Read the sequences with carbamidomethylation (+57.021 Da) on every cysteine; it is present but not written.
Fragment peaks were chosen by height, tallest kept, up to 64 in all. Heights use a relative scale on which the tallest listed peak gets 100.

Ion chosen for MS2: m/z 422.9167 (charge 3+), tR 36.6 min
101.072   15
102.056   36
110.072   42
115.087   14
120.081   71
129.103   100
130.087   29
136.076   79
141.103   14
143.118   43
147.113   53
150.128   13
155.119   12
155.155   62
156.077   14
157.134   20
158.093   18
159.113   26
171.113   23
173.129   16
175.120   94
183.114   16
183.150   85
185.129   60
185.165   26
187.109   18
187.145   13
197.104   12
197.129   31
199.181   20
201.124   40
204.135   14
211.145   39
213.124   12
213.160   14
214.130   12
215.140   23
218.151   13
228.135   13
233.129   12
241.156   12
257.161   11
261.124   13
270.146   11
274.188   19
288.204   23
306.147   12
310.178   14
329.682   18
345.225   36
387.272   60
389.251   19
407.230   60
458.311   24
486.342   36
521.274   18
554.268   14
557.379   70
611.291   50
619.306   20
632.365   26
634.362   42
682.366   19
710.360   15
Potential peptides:
* GRPQDGVAVLVR | confident, 99%
Molecular formula: C54H95N19O16 | Mass error: +6.2 ppm | Explained intensity: 25% | Bond coverage: 8 of 11 | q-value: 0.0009 | Species: Homo sapiens | Precursor neutral mass: 1265.728 Da | Peptide ends: one end was not made by the enzyme | Residues the ladder does not order: G1-R2, P3-D5
Peak identities: Q immonium 101.072, y1-NH3 158.093, y1 175.120, b2-NH3 197.104, b2 214.130, internal-GVA 228.135, y2-NH3 257.161, y2 274.188, b6(2+) 306.147, y3 387.272, y4 486.342, b5 554.268, y5 557.379, b6 611.291, a7 682.366, b7 710.360

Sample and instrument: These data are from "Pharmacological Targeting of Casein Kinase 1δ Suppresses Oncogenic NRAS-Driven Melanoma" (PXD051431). Taxonomy: Homo sapiens. Recorded for this sample: strain: SK-MEL-103; material: cells; treatment: bait: FLAG-S-NRAS Q61R; extract: tandem affinity purification (anti-FLAG then S-protein). Proteins were digested with trypsin. Peptides were fragmented with HCD and the spectra were recorded on Q Exactive.